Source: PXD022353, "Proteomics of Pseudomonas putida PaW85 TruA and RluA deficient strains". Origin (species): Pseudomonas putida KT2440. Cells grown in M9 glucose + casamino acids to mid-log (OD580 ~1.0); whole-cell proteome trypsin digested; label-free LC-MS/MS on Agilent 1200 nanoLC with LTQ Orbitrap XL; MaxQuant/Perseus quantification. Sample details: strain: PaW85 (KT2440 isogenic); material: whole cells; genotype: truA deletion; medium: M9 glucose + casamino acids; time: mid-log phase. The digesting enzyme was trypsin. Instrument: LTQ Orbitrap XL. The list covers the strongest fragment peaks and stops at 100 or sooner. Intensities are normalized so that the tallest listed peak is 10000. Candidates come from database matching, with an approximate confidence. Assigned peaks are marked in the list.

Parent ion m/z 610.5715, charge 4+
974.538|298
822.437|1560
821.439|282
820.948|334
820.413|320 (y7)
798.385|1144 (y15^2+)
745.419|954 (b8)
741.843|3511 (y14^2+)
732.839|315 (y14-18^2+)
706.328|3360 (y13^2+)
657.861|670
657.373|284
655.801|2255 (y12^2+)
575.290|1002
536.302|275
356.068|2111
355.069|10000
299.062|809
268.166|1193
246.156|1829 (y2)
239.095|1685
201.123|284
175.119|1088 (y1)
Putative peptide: FSALALAAVLATGC[Carbamidomethyl]SSVSKETEAR (0.90)
Chemical formula: C104H175N29O36S; Theoretical neutral mass: 2438.2475 Da; Precursor error: +3.8 ppm; Share of listed intensity explained: 42%; Backbone bonds with an ion: 8 of 23; Organism: Pseudomonas putida; Precursor neutral mass: 2438.257 Da; Residues the ladder does not order: F1-A8, G13-V17, S18-E22